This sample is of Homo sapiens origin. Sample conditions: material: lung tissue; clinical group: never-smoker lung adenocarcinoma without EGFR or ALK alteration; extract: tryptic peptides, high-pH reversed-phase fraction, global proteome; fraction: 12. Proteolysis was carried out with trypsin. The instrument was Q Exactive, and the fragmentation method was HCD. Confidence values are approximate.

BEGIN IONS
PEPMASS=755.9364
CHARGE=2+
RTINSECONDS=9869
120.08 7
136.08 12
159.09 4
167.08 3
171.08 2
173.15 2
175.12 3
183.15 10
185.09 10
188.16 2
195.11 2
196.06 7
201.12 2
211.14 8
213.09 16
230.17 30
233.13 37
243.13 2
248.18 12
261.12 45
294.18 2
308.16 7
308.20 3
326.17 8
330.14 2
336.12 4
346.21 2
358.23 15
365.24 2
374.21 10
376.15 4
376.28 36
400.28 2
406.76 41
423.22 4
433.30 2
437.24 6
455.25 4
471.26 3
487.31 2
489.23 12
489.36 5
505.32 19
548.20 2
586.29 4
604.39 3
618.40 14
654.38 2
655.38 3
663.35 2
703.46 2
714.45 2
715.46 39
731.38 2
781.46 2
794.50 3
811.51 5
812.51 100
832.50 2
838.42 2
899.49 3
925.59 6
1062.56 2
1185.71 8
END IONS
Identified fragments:
376.28	y(1) +K[TMT6plex]
505.32	y(2) +E
618.40	y(3) +L
715.46	y(4) +P
812.51	y(5) +P
406.76	y(5)++
925.59	y(6) +L
1185.71	y(8) +PY
213.09	b(2) +DP
326.17	b(3) +I
423.22	b(4) +P
586.29	b(5) +Y
487.31	y(2)-H2O
794.50	y(5)-H2O
308.16	b(3)-H2O
185.09	a(2)
183.15	int PI-CO
195.11	int PP
211.14	int PI
233.13	int PY-CO
243.13	int LE
261.12	int PY
308.20	int PIP
374.21	int IPY
437.24	int PPLE
471.26	int PIPY
136.08	imm(Y)
230.17	whole tag
Top hit: DPIPYLPPLEK[TMT6plex] - confident
Molecular formula: C70[13C]4H116N13[15N]O19 | Error: -4.2 ppm | Protein match: U1 small nuclear ribonucleoprotein 70 kDa (SNRNP70, P08621) | Location: 17-27 | Taxon: Homo sapiens | Precursor neutral mass: 1509.858 Da